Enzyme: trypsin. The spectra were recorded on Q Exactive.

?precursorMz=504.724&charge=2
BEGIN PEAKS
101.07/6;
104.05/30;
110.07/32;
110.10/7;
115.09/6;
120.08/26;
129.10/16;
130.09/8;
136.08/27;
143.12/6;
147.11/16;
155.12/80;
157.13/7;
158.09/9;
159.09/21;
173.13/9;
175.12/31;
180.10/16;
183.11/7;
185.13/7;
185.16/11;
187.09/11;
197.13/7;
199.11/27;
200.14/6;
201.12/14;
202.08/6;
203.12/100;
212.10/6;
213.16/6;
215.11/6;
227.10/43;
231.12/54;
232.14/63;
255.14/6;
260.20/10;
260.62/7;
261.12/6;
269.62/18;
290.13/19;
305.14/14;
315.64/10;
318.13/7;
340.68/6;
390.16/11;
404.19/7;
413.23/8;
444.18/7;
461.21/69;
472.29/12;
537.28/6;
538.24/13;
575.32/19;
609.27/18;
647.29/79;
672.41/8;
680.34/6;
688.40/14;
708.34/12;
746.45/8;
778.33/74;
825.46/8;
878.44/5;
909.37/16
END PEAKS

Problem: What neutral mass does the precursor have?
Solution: 1007.433 Da, found by subtracting 1.00728 from the m/z and multiplying the difference by 2.

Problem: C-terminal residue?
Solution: Arginine (R)

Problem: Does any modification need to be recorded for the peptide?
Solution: No modification to report.

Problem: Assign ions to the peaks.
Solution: a2 = 203.12, y6 = 647.29, y7 = 778.33, y5 = 461.21, y2 = 232.14, b2 = 231.12, y1 = 175.12, M immonium = 104.05, W immonium = 159.09, int(MW-CO) = 290.13, y8 = 909.37, y6-NH3^2 = 315.64, y1-NH3 = 158.09, int(MW) = 318.13, y5-NH3 = 444.18, y4 = 404.19, y2-NH3 = 215.11

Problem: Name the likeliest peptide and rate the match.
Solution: {"VMMWGGDGR": 0.99}

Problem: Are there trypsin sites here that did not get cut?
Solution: Missed sites: 0.

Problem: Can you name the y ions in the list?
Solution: y1, y2, y4, y5, y6, y7 and y8.

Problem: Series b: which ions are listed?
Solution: b2.

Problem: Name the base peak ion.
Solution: What appears at m/z 203.12 is a2, namely the first 2 residues (VM), charge 1+, minus CO.